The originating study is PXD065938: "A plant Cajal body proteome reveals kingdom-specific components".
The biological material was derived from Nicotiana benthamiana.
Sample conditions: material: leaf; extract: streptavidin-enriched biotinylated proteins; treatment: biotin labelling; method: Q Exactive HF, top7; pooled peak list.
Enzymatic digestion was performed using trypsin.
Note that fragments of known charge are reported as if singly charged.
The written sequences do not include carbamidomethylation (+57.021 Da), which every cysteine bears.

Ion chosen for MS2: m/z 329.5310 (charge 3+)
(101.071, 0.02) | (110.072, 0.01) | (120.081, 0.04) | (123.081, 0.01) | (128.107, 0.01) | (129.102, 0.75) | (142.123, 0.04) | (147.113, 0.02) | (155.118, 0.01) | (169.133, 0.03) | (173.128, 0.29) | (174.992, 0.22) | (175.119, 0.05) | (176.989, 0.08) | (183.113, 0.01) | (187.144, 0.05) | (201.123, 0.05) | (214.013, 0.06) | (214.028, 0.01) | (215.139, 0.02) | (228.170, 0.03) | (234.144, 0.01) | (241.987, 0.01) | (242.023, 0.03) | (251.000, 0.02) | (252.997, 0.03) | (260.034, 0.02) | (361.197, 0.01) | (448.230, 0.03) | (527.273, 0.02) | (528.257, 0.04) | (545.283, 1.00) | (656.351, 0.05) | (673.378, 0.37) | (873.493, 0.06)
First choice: ITVKPSWR - confident, 99%
PTMs: none
Chemical formula: C46H75N13O11
Monoisotopic mass: 985.5709 Da
Precursor error: +0.3 ppm
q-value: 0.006
Observed mass: 985.571 Da
Marked peaks: y1 = 175.119, y2 = 361.197, y3 = 448.230, y4 = 545.283, y5 = 673.378, y7 = 873.493, b2 = 215.139, y4-18 = 527.273, y4-17 = 528.257, y5-17 = 656.351, a2 = 187.144, int. TV-28 = 173.128, int. TV-18 = 183.113, int. TV = 201.123, int. VK = 228.170